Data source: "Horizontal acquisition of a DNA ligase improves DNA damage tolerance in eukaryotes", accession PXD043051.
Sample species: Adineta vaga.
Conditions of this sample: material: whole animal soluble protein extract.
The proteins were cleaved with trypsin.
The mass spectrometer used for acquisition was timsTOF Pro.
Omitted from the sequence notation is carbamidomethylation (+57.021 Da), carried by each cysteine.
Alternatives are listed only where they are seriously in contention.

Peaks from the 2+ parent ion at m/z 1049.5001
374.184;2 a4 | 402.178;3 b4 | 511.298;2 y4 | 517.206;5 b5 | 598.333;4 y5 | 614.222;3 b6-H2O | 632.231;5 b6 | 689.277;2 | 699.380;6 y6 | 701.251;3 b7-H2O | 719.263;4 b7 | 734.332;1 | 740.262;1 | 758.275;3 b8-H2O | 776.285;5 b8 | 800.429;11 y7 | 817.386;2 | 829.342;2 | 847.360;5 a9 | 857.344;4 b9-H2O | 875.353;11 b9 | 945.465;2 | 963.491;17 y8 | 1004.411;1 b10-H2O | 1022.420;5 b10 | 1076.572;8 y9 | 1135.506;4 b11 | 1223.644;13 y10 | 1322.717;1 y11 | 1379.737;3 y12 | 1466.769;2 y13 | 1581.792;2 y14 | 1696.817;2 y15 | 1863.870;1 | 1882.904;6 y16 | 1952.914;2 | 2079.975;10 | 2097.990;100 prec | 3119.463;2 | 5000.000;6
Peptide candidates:
1. SGAWDDSGVFIYTTSNHIK | high
Modified residues: none; Chemical formula: C94H136N24O31; Precursor error: +2.5 ppm; Share of listed intensity explained: 88%; Neutral mass: 2096.986 Da